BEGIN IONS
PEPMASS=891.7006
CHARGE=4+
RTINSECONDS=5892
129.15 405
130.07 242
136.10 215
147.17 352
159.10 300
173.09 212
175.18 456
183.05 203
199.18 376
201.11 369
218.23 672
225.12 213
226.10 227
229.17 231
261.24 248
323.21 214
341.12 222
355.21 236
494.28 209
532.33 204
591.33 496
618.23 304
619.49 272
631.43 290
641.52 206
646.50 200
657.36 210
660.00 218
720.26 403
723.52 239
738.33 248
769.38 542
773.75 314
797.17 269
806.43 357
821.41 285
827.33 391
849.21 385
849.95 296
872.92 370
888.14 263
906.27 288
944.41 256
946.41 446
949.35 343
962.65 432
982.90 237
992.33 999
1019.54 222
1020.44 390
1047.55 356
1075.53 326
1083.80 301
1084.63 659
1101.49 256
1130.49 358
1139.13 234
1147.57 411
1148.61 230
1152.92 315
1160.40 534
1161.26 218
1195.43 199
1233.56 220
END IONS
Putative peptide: KPDGGWGSFVSDLEVVHIGGEHIQAIDEPYIAK
Posterior probability: 99%
Runners-up: none in contention
PTMs: none
Molecular formula: C162H243N41O50
Calculated mass: 3562.7732 Da
Precursor mass error: +0.0 ppm
Explained intensity: 40%
Bonds covered: 17 of 32
Annotated peaks: {"y2": 218.23, "y5": 591.33, "y17++": 946.41, "b18++": 962.65, "y10": 1147.57, "y1-H2O": 129.15, "y6": 720.26, "b24+++": 849.21, "b25+++": 872.92, "b23+++": 806.43, "y1": 147.17, "b22++": 1152.92, "b21++": 1083.80, "imm(W)": 159.10, "b17++": 906.27, "b11-NH3": 1101.49, "b14++": 738.33, "y10 isotope": 1148.61, "b2": 226.10, "y9": 1019.54, "b3": 341.12, "b12": 1233.56, "imm(Y)": 136.10, "b3-H2O": 323.21, "y4": 494.28}

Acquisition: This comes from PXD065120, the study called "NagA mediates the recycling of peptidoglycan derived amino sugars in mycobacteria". Sample source (organism): Mycolicibacterium smegmatis. Conditions of this sample: material: whole cells; medium: Middlebrook 7H9; time: mid-exponential phase (OD600 0.8); genotype: wild type. Proteins were subjected to digestion with trypsin. Spectra from Orbitrap Fusion. MS2 resolution: low (0.5 m/z tolerance).